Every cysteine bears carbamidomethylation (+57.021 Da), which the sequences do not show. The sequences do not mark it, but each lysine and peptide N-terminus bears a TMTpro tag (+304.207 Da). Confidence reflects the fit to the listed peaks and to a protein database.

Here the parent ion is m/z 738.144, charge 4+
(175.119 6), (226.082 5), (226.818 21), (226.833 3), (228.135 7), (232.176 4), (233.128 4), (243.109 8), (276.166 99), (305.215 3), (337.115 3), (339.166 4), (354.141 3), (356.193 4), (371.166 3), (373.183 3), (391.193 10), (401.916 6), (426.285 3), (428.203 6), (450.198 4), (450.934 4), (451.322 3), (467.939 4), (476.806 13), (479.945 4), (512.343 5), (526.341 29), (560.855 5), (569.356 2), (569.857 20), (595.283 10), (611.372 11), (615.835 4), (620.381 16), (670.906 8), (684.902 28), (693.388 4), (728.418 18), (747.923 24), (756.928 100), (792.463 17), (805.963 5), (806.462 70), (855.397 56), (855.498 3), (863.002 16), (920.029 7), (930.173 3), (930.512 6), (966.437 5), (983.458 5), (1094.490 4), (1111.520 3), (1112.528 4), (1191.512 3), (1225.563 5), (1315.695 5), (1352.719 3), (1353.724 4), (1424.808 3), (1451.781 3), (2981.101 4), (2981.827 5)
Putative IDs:
1. GKGTVSTESGVLNQQPYGFN[Deamidated]TR	99%
Monoisotopic mass: 2948.5489 Da; Cleavages seen: 17 of 21; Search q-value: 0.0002
Fragment assignments:
mz,ion
756.928,b10++
276.166,y2
806.462,b11++
855.397,y7
526.341,b5++
684.902,b8++
747.923,b10-H2O++
569.857,b6++
728.418,b9++
620.381,b7++
863.002,b12++
476.806,b4++
611.372,b7-H2O++
391.193,y3
595.283,y5
243.109,int(NQ)
228.135,int(LN)
920.029,b13++
175.119,y1
428.203,y7++
1225.563,y10
560.855,b6-H2O++
966.437,y8-NH3
983.458,y8
356.193,int(LNQ)
1094.490,y9-NH3
426.285,b3++
373.183,y3-H2O
1111.520,y9
305.215,tag ion
371.166,y6-NH3++

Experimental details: The proteins had been digested by trypsin. Source instrument: Orbitrap Fusion Lumos.